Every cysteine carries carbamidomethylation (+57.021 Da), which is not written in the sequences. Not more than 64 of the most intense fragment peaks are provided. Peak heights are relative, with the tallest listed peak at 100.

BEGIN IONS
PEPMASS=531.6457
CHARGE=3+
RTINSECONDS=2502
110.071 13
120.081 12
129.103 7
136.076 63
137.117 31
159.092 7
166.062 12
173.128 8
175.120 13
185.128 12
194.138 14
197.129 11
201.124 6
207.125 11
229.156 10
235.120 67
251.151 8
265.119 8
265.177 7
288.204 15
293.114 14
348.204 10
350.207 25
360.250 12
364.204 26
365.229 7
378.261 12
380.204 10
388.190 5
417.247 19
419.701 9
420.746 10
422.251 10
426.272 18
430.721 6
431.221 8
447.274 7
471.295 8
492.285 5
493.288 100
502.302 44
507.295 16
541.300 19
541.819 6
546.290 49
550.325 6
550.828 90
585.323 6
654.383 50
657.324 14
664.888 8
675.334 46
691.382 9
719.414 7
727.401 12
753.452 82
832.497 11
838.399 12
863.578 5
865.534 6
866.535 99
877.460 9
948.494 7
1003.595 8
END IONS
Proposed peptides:
  AGK(+8)LDPHLVLDQLR(+10) (almost certain, 99%)
Calculated mass: 1591.9165 Da | Precursor error: -0.8 ppm | Residues the ladder does not order: A1-K3, Q12-L13
Assignments: b5+ = 493.288 | y7+ = 866.535 | y9++ = 550.828 | y6+ = 753.452 | int(PH) = 235.120 | y5+ = 654.383 | y8++ = 502.302 | b7++ = 364.204 | y4+ = 541.300 | y3+ = 426.272 | int(GK(+8)) = 194.138 | immonium H = 110.071 | y1+ = 185.128 | b7+ = 727.401 | b4-H2O+ = 360.250 | b4+ = 378.261 | int(PH-CO) = 207.125 | int(PHL) = 348.204 | b8++ = 420.746 | int(GK(+8)LD) = 422.251 | y8+ = 1003.595 | int(HL) = 251.151 | y11++ = 664.888 | int(PHLV) = 447.274 | b3+ = 265.177 | int(K(+8)LD) = 365.229 | y9-H2O++ = 541.819

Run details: organism=Homo sapiens. The enzyme used for digestion was trypsin. Fragmentation by HCD; spectra measured on Orbitrap Fusion Lumos.